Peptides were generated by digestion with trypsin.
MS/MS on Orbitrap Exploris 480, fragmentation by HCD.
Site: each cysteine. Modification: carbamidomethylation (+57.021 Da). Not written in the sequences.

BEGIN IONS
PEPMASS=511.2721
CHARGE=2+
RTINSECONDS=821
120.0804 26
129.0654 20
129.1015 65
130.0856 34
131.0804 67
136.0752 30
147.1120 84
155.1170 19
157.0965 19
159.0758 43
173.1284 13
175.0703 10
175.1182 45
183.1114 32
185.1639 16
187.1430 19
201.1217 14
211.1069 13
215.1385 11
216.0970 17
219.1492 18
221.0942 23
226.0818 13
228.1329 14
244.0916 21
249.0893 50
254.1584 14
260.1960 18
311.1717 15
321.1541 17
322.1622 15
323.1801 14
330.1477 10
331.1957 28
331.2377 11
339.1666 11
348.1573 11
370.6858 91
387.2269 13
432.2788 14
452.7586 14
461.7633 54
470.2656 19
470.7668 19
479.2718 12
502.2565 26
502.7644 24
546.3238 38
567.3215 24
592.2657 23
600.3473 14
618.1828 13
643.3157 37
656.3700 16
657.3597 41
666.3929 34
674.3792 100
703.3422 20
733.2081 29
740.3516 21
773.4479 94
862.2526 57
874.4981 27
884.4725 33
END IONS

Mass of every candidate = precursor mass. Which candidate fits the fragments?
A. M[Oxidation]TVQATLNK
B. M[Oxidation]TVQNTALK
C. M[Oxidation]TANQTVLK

Option B. Matched b and y ions by option: 8 for A, 10 for B and 6 for C.

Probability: 99%
Assignments: 129.1015 = y1-H2O, 130.0856 = y1-NH3, 147.1120 = y1, 221.0942 = a2, 249.0893 = b2, 260.1960 = y2, 330.1477 = b3-H2O, 348.1573 = b3, 387.2269 = y7²⁺, 432.2788 = y4, 479.2718 = prec-CH4SO²⁺, 546.3238 = y5, 656.3700 = y6-H2O, 657.3597 = y6-NH3, 674.3792 = y6, 773.4479 = y7, 874.4981 = y8